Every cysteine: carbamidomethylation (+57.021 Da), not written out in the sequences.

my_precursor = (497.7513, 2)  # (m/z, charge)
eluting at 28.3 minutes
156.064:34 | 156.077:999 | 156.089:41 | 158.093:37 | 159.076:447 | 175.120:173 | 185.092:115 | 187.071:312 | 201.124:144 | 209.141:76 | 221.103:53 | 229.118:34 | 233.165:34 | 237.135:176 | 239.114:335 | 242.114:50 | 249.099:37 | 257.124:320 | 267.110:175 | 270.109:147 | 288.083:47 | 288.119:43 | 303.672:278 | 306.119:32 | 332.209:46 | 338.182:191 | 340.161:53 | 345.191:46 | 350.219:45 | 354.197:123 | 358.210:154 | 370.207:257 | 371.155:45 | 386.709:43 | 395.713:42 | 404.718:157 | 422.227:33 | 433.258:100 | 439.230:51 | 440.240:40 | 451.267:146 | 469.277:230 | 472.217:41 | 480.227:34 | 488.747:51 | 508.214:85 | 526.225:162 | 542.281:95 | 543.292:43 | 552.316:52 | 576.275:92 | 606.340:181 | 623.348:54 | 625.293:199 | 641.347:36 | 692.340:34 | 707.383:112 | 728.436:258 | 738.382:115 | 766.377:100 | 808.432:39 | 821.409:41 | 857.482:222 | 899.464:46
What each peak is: y1 at 156.077, y2 at 257.124, y3 at 370.207, y4 at 469.277, y5 at 606.340, y5^2 at 303.672, y6 at 707.383, y6^2 at 354.197, y7 at 808.432, y7^2 at 404.718, y8^2 at 440.240, b2 at 187.071, b3 at 288.119, b5 at 526.225, b6 at 625.293, b7 at 738.382, y2-H2O at 239.114, y4-H2O at 451.267, y6-H2O^2 at 345.191, y7-H2O^2 at 395.713, b3-H2O at 270.109, b4-H2O at 371.155, b5-H2O at 508.214, b8-H2O at 821.409, a2 at 159.076, parent-H2O^2 at 488.747, HV-CO internal at 209.141, HV internal at 237.135, THV internal at 338.182, TTH internal at 340.161, HVL internal at 350.219, TTHV internal at 439.230
Potential peptides:
- DATTHVLTH	firm, 99%
PTMs: none
Theoretical neutral mass: 993.4880 Da
Precursor mass error: +0.1 ppm
Intensity explained: 69%
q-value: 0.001
Protein: Branched-chain-amino-acid aminotransferase (ilvE, O86428)
Protein positions: 21-29
Cleavage: one end was not made by the enzyme

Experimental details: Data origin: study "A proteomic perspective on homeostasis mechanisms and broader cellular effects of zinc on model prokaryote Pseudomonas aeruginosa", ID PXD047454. The origin of the sample is Pseudomonas aeruginosa PAO1. Sample conditions: material: cells; medium: M9 minimal medium; time: 16 h (mid-log phase). The proteins had been digested by trypsin. Instrument used: Q Exactive.